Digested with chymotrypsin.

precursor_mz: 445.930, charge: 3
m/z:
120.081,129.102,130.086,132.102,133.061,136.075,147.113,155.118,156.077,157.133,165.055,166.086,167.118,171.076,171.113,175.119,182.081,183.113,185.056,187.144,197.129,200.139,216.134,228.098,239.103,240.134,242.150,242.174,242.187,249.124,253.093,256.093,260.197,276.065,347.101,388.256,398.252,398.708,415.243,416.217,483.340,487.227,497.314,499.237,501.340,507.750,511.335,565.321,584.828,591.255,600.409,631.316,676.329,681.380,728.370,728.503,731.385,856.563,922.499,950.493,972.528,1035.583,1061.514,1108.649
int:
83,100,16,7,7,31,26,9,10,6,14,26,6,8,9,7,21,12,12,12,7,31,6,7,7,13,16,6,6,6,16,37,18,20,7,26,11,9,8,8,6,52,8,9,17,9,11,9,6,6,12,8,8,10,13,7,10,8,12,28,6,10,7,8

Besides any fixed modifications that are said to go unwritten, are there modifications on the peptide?
No modifications to list.

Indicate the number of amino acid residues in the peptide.
Its length is 12 residues.

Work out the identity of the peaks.
147.113 y1+ +K; 260.197 y2+ +I; 388.256 y4+ +GA; 501.340 y5+ +I; 600.409 y6+ +V; 728.503 y7+ +K; 856.563 y8+ +Q; 497.314 y9++ +H; 1108.649 y10+ +D; 129.102 y1-H2O+; 130.086 y1-NH3+; 242.187 y2-H2O+; 591.255 b5-NH3+; 200.139 a2+

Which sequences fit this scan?
* NLDHQKVIGAIK [0.99]